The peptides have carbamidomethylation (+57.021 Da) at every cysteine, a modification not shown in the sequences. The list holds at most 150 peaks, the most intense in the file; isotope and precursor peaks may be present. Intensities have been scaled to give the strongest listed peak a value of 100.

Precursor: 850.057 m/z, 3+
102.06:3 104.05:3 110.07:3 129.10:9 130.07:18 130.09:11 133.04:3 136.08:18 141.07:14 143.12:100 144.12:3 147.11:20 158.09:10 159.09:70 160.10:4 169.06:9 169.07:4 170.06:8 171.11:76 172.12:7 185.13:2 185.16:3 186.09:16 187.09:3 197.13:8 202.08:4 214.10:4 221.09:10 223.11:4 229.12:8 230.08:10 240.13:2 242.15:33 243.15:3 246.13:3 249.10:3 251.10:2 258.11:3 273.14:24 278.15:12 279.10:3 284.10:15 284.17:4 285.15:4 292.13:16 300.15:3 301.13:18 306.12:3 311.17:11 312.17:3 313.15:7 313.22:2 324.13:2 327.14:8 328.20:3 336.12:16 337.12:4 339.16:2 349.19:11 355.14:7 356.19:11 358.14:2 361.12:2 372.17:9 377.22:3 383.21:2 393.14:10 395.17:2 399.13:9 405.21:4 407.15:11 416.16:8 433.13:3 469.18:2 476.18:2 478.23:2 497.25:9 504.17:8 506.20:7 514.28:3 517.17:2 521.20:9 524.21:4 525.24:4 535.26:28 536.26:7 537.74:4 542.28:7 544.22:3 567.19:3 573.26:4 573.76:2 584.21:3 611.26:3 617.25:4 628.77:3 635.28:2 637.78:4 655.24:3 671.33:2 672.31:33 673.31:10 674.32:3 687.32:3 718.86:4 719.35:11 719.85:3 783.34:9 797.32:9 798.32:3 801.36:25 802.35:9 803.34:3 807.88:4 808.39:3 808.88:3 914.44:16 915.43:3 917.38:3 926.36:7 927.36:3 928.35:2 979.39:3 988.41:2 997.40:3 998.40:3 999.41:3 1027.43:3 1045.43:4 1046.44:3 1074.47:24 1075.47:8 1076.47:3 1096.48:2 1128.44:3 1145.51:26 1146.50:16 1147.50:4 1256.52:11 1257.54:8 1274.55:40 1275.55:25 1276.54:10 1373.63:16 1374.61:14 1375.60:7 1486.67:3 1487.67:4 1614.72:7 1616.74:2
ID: AVANWNDYGALVEACIEHGEAMK 0.99
Formula: C110H166N30O36S2
Monoisotopic mass: 2547.1522 Da
Share of listed intensity explained: 70%
Backbone bonds with an ion: 17 of 22
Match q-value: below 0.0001
From protein: Probable pyridoxal 5'-phosphate synthase subunit pdx-1 (pdx-1, Q9C1K6)
Location: 268-290
Protein's organism: Neurospora crassa
Peak annotations: immonium E = 102.06; immonium M = 104.05; immonium H = 110.07; y1-H2O = 129.10; y1-NH3 = 130.09; immonium C(cam) = 133.04; immonium Y = 136.08; a2 = 143.12; a2 iso1 = 144.12; y1 = 147.11; AN-CO internal = 158.09; immonium W = 159.09; immonium W iso1 = 160.10; b2 = 171.11; b2 iso1 = 172.12; AL internal = 185.13; AN internal = 186.09; AN internal iso1 = 187.09; ND-CO internal = 202.08; YG internal = 221.09; VE internal = 229.12; ND internal = 230.08; b3 = 242.15; b3 iso1 = 243.15; DY-CO internal = 251.10; GEA internal = 258.11; NW-CO internal = 273.14; y2 = 278.15; DY internal = 279.10; VAN internal = 285.15; YGA internal = 292.13; VEA internal = 300.15; NW internal = 301.13; EHG-H2O internal = 306.12; EHG internal = 324.13; DYG internal = 336.12; DYG internal iso1 = 337.12; b4-NH3 = 339.16; y3 = 349.19; b4 = 356.19; EAC internal = 361.12; ANW internal = 372.17; NDY internal = 393.14; HGEA internal = 395.17; YGAL internal = 405.21; DYGA internal = 407.15; WND internal = 416.16; y4 = 478.23; a5 = 514.28; b5-NH3 = 525.24; y5 = 535.26; y5 iso1 = 536.26; y9²⁺ = 537.74; b5 = 542.28; y10²⁺ = 573.26; y10²⁺ iso1 = 573.76; y11-H2O²⁺ = 628.77; y11²⁺ = 637.78; y6 = 672.31; y6 iso1 = 673.31; y12²⁺ = 687.32; y7 = 801.36; y15²⁺ = 807.88; y15²⁺ iso1 = 808.39; y8 = 914.44; b8-NH3 = 917.38; b10-NH3 = 1045.43; b10-NH3 iso1 = 1046.44; y9 = 1074.47; y9 iso1 = 1075.47; y9 iso2 = 1076.47; y10 = 1145.51; y11 = 1274.55; y11 iso1 = 1275.55; y11 iso2 = 1276.54; y12 = 1373.63

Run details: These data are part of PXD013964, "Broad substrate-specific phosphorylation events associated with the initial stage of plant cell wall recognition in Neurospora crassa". Material from Neurospora crassa was analysed. Recorded for this sample: strain: FGSC 2489; genotype: wild type; medium: Vogel's salts, pre-grown on 2% sucrose; treatment: cellobiose; dose: 0.5%; time: 2 minute. Digest: trypsin. Data acquired on Q Exactive.